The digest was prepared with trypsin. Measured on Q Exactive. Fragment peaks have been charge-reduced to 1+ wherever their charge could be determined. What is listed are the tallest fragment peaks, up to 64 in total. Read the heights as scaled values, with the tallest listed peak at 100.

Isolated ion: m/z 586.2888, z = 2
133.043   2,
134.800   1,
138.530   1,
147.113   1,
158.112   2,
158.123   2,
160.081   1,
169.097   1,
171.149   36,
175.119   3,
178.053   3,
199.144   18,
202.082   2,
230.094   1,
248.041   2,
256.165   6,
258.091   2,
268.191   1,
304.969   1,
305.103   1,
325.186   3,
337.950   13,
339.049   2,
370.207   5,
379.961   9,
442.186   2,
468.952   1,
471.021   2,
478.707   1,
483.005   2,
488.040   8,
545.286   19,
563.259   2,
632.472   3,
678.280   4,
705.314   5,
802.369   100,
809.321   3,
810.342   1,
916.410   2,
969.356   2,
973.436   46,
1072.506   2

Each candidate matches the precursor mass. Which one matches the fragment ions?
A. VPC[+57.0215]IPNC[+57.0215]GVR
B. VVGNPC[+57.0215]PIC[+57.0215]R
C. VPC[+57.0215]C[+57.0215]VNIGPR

B, which is VVGNPC[+57.0215]PIC[+57.0215]R. b and y ions with a match: 2 for A, 10 for B and 2 for C.

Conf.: confident
Matched peaks:
802.369,y6
973.436,y8
171.149,a2
545.286,y4
199.144,b2
256.165,b3
705.314,y5
370.207,b4
175.119,y1
258.091,internal PC[+57.0215]
133.043,C(cam) immonium
1072.506,y9
916.410,y7
478.707,y8-NH3(2+)
230.094,internal PC[+57.0215]-CO